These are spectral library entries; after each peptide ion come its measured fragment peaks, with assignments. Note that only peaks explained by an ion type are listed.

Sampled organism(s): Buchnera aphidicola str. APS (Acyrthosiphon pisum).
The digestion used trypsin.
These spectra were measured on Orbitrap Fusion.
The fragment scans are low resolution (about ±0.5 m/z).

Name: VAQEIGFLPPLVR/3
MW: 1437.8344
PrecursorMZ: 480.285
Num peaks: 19
120.17 34 imm. F
171.09 3 b2
175.03 12 y1
242.72 16 y4^2+
257.21 5 y2-17
274.21 3 y2
299.27 4 b3
387.28 7 y3
411.27 6 b4-17
428.21 5 b4
467.38 6 y4-17
484.37 64 y4
485.34 16 y4 13C
581.42 100 y5
582.40 27 y5 13C
598.38 7 b6
599.43 3 b6 13C
745.49 4 b7
898.66 4 y8
Est. probability: 0.99

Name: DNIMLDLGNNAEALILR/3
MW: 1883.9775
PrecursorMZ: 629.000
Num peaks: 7
175.17 46 y1
230.06 100 b2
288.19 54 y2
401.20 66 y3
514.26 45 y4
585.48 97 y5
714.47 69 y6
Est. probability: 0.99

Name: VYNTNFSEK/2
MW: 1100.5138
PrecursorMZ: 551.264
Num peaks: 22
120.10 10 imm. F
129.11 41 y1-18
136.09 100 imm. Y
147.07 26 y1
235.17 76 a2
263.06 14 b2
363.30 20 y3
492.30 10 y4-18
510.36 16 y4
542.39 21 precursor-18^2+
624.30 13 y5
725.42 29 y6
726.49 7 y6 13C
821.41 9 y7-18
822.49 18 y7-17
823.60 6 y7-17 13C
839.43 87 y7
840.44 24 y7 13C
955.61 6 b8
985.55 8 y8-17
1002.59 35 y8
1003.48 8 y8 13C
Est. probability: 0.99

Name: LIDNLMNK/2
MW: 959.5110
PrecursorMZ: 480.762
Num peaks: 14
129.18 53 y1-18
147.20 35 y1
199.19 100 a2
227.25 32 b2
243.18 17 y2-18
261.14 47 y2
314.19 17 a3
374.30 15 y3-18
392.22 21 y3
505.40 18 y4
569.36 20 b5
734.44 98 y6
735.38 20 y6 13C
847.59 33 y7
Est. probability: 0.99